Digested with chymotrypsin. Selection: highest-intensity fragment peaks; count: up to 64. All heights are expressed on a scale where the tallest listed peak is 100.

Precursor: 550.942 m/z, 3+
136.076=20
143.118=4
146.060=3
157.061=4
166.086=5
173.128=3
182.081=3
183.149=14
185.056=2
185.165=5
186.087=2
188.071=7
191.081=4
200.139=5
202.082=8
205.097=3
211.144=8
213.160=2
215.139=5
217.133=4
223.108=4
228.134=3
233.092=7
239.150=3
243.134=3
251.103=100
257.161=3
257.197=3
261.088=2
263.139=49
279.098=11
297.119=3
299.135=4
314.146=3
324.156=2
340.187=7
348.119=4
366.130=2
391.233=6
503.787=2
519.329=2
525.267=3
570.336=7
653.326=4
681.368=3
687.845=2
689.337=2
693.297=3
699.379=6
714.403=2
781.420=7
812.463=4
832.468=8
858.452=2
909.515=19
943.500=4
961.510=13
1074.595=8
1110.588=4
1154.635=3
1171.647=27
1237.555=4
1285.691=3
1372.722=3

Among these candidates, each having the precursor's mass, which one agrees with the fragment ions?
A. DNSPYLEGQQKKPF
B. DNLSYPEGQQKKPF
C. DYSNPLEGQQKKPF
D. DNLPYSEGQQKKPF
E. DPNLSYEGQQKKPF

Selected: C, DYSNPLEGQQKKPF. The number of matched b and y ions is 7 for A, 6 for B, 12 for C, 6 for D and 6 for E.

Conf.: almost certain, 99%
Annotation:
a2: 251.103
y2: 263.139
y10: 1171.647
immonium Y: 136.076
internal PL-CO: 183.149
y8: 961.510
b2: 279.098
y7: 832.468
y9: 1074.595
internal PL: 211.144
internal SN: 202.082
internal PLE: 340.187
y3: 391.233
internal LE-CO: 215.139
y1: 166.086
b3-H2O: 348.119
internal PLEGQQ: 653.326
y8-H2O: 943.500
internal SNP: 299.135
internal GQQ: 314.146
internal QK: 257.161
y12: 1372.722
internal KK: 257.197
internal LE: 243.134
internal PLEGQ: 525.267
y11: 1285.691
b2-H2O: 261.088
internal GQ: 186.087
y4: 519.329
b3: 366.130